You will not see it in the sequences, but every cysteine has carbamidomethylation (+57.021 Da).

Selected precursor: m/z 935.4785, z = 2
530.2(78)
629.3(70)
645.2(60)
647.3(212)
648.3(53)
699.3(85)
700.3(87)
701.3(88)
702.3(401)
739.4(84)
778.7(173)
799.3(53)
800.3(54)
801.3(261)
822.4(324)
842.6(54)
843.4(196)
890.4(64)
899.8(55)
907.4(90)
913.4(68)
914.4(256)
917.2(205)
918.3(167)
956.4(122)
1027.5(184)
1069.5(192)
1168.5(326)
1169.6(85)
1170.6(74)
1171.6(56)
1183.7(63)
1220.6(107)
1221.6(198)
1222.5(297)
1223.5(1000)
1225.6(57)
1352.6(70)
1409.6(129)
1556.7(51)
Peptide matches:
1. ALEFGEPVLLVGDTGCGK[Label:13C(6)15N(2)] (confidence 99%)
Modified residues: a heavy SILAC label on K18 | Elemental formula: C76[13C]6H132N18[15N]2O27S | Calculated monoisotopic mass: 1868.9433 Da | Precursor mass error: -0.5 ppm | Explained intensity: 62% | Taxon: Homo sapiens
Peak labels: 1223.5 = y12+, 702.3 = y7+, 1168.5 = b11+, 801.3 = y8+, 914.4 = y9+, 647.3 = b6+, 843.4 = b8+, 1069.5 = b10+, 1027.5 = y10+, 1409.6 = y14+, 956.4 = b9+, 1169.6 = b11+ isotope, 530.2 = y5+, 629.3 = b6-H2O+, 1352.6 = y13+, 645.2 = y6+, 1225.6 = b12+, 899.8 = y17++, 648.3 = b6+ isotope, 1556.7 = y15+

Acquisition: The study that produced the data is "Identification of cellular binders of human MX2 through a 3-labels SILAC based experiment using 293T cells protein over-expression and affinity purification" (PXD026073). The material is from Homo sapiens. Cleaved with trypsin. The measurements were made on LTQ Orbitrap Velos. Low-resolution MS/MS; allow 0.5 m/z on fragment masses.